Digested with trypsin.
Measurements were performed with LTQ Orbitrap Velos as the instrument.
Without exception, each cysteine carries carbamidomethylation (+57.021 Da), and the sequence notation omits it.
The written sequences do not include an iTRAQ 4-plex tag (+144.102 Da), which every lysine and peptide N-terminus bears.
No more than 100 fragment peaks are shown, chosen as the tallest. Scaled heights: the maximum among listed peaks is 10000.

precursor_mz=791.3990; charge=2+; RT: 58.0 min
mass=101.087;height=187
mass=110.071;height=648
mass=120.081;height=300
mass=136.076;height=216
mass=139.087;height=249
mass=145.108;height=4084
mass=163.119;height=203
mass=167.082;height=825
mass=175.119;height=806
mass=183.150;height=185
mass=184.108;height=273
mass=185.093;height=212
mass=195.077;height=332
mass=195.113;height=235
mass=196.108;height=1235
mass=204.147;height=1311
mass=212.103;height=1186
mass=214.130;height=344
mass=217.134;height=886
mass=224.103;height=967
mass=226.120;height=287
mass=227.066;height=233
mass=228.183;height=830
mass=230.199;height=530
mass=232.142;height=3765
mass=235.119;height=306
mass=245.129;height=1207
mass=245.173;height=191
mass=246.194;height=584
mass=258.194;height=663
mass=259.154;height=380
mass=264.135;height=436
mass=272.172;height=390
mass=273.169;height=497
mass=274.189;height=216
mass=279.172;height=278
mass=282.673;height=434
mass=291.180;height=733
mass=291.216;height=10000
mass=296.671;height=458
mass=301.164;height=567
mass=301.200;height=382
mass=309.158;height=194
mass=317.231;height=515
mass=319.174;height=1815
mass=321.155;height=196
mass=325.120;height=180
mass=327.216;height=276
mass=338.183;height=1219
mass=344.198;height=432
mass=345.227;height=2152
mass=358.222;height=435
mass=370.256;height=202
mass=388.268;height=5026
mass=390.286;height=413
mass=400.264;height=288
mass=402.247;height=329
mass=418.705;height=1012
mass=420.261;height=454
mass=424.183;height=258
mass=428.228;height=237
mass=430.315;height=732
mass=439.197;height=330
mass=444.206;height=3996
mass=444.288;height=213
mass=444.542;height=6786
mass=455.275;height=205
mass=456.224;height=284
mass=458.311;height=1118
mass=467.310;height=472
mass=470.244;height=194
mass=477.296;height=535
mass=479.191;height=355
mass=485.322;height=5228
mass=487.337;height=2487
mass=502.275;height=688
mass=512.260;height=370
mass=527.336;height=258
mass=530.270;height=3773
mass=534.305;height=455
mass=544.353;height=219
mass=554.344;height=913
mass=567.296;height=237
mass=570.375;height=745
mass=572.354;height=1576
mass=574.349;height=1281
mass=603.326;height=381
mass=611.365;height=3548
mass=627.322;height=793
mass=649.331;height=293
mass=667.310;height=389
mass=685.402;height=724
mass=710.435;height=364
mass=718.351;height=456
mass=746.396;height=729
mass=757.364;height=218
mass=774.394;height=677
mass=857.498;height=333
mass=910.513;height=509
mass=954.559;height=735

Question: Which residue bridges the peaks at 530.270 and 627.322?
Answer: Spacing 97.052 -> proline (P), residue mass 97.053.

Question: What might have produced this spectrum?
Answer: SSPNPFVGS(ph)PPK [0.99]

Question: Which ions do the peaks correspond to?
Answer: 120.081 [F immonium], 145.108 [tag ion], 167.082 [internal SP-H2O], 184.108 [internal PN-CO], 185.093 [internal SP], 195.113 [internal PP], 204.147 [a(1)], 212.103 [internal PN], 217.134 [internal PF-CO], 232.142 [b(1)], 245.129 [internal PF], 274.189 [y(1)-NH3], 291.180 [a(2)], 291.216 [y(1)], 301.164 [b(2)-H2O], 309.158 [internal PNP], 319.174 [b(2)], 344.198 [internal PFV], 370.256 [y(2)-H2O], 388.268 [y(2)], 456.224 [internal PNPF], 467.310 [y(3)-H2O], 485.322 [y(3)], 502.275 [a(4)], 512.260 [b(4)-H2O], 530.270 [b(4)], 554.344 [y(4)-H3PO4], 611.365 [y(5)-H3PO4], 627.322 [b(5)], 710.435 [y(6)-H3PO4], 746.396 [a(6)], 757.364 [b(6)-NH3], 774.394 [b(6)], 857.498 [y(7)-H3PO4], 954.559 [y(8)-H3PO4]